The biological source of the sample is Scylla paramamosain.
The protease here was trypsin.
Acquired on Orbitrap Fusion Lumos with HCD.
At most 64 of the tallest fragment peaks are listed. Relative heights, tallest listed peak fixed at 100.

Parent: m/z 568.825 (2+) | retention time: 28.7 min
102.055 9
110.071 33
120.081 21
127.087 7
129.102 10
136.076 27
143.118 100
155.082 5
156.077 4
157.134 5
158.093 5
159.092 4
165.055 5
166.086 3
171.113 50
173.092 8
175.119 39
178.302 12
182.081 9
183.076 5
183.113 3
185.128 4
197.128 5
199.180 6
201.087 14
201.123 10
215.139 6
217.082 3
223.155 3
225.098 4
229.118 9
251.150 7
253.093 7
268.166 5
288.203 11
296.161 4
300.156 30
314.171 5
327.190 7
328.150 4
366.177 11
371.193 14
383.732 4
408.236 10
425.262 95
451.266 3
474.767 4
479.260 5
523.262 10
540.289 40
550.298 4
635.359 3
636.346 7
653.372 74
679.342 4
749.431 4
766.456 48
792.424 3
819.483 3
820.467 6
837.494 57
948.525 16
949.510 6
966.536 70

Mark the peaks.
102.055 imm(E), 110.071 imm(H), 143.118 a_2, 157.134 int(AI-CO), 158.093 y_1-NH3, 171.113 b_2, 173.092 int(EA-CO), 175.119 y_1, 183.076 int(EA-H2O), 185.128 int(AI), 201.087 int(EA), 201.123 int(VE-CO), 223.155 int(HL-CO), 225.098 int(DH-CO), 229.118 int(VE), 251.150 int(HL), 253.093 int(DH), 288.203 y_2, 296.161 int(EAI-H2O), 300.156 b_3, 314.171 int(EAI), 327.190 y_5(2+), 366.177 int(IDH), 371.193 b_4, 383.732 y_6(2+), 408.236 y_3-NH3, 425.262 y_3, 474.767 y_8-H2O(2+), 479.260 int(IIDH), 523.262 y_4-NH3, 540.289 y_4, 635.359 y_5-H2O, 636.346 y_5-NH3, 653.372 y_5, 749.431 y_6-NH3, 766.456 y_6, 819.483 y_7-H2O, 820.467 y_7-NH3, 837.494 y_7, 948.525 y_8-H2O, 949.510 y_8-NH3, 966.536 y_8

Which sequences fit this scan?
  AVEAIIDHLR, 0.99